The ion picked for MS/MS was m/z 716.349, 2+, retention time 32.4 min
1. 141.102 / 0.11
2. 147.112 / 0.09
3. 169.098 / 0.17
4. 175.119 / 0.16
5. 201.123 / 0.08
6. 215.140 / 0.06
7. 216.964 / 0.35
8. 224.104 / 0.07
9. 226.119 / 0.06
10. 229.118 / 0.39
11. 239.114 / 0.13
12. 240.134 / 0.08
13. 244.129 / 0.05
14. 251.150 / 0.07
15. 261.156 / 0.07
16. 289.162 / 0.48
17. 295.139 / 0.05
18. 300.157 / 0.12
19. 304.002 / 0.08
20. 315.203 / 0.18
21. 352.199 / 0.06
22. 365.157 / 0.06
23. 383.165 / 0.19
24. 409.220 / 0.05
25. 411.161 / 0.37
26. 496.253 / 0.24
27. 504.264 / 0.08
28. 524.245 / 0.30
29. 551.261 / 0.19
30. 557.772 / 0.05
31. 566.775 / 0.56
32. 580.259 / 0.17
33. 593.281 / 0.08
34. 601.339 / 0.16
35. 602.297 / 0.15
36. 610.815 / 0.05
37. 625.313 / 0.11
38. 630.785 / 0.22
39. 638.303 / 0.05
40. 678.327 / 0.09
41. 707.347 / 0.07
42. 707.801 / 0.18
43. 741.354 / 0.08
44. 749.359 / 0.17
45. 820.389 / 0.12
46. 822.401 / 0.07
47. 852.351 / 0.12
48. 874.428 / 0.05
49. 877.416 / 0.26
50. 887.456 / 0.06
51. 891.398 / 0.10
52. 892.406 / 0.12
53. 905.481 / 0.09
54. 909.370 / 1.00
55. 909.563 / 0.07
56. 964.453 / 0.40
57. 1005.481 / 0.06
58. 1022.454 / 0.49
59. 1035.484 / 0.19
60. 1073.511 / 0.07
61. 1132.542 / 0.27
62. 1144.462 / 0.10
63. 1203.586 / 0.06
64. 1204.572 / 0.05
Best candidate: IDAPASGAAC(+57.02)SGLNK
Probability: 99%
PTMs: carbamidomethylation on C10; Chemical formula: C58H98N18O22S; Calculated mass: 1430.6824 Da; Intensity explained: 32%; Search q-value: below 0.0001; Source protein: G-patch domain containing 8 (GPATCH8, A0AAA9SQZ6); Location: 629-643; Species: Bos taurus; Measured neutral mass: 1430.683 Da; Order taken from the database: I1-D2, C10-L13
Ions assigned: y(1) (147.112); y(2) (261.156); y(6) (678.327); y(7) (749.359); y(8) (820.389); y(9) (877.416); y(10) (964.453); y(11) (1035.484); y(12) (1132.542); y(12)²⁺ (566.775); y(13) (1203.586); y(13)²⁺ (602.297); b(2) (229.118); b(3) (300.157); y(2)-NH3 (244.129); y(12)-H2O²⁺ (557.772); y(13)-H2O²⁺ (593.281); a(2) (201.123); precursor-H2O²⁺ (707.347); internal-APA (240.134)

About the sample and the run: The sample was obtained from Bos taurus. Experimental condition: material: testes parenchyma. The protease here was trypsin. Fragmentation: HCD; instrument: Q Exactive.